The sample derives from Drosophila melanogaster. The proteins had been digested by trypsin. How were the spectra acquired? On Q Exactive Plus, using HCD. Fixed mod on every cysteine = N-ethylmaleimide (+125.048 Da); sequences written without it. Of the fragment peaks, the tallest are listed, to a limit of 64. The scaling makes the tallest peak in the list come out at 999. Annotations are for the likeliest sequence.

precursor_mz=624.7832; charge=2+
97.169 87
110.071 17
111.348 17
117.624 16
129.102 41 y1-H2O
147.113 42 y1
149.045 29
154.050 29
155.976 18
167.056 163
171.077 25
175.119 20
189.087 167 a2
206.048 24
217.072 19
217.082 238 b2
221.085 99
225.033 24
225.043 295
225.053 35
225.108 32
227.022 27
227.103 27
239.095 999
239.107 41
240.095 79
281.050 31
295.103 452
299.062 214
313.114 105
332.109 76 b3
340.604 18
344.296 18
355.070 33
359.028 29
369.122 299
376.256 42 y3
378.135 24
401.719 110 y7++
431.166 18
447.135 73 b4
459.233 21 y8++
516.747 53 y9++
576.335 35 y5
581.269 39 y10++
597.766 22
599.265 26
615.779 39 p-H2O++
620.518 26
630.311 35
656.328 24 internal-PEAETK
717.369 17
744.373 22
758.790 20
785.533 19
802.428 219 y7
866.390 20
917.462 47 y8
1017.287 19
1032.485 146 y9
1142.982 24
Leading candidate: SEDDPEAETKK
Conf.: 99%
Precursor mass error: +0.1 ppm
Bond coverage: 7 of 10
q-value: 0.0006
Neutral mass: 1247.552 Da
Residues the ladder does not order: P5-E6, A7-E8, T9-K10